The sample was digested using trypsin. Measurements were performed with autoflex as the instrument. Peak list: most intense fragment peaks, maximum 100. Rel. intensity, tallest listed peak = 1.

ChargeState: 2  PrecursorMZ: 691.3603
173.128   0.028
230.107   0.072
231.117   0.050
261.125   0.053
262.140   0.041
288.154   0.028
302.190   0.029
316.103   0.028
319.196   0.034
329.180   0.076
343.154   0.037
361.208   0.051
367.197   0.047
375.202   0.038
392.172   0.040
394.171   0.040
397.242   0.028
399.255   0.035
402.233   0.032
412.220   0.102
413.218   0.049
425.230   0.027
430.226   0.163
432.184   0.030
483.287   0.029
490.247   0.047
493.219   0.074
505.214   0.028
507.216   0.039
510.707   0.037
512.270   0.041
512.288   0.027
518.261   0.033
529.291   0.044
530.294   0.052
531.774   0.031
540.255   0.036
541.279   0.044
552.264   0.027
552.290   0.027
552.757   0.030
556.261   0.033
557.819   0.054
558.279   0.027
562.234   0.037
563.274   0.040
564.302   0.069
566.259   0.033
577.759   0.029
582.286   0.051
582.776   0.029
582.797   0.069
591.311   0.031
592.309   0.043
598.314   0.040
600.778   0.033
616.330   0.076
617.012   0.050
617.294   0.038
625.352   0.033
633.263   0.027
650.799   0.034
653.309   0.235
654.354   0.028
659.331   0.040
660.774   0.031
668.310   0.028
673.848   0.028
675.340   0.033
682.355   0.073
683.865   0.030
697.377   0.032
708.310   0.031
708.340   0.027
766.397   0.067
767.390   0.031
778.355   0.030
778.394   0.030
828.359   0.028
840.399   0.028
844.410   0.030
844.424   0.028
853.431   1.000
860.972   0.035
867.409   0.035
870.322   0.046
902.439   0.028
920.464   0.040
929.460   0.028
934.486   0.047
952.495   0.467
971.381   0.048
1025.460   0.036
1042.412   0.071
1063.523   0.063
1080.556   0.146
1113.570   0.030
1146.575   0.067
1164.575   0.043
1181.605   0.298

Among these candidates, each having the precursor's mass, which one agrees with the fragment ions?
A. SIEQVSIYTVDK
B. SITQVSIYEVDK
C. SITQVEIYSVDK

B fits best.

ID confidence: 99%
Peak identities:
  262.140 y2
  361.208 y3
  490.247 y4
  653.309 y5
  766.397 y6
  853.431 y7
  952.495 y8
  1080.556 y9
  1181.605 y10
  591.311 y10(2+)
  430.226 b4
  529.291 b5
  616.330 b6
  934.486 y8-H2O
  1063.523 y9-NH3
  531.774 y9-H2O(2+)
  1164.575 y10-NH3
  582.797 y10-NH3(2+)
  412.220 b4-H2O
  512.270 b5-NH3
  598.314 b6-H2O
  173.128 a2
  402.233 a4
  682.355 precursor-H2O(2+)
  329.180 internal TQV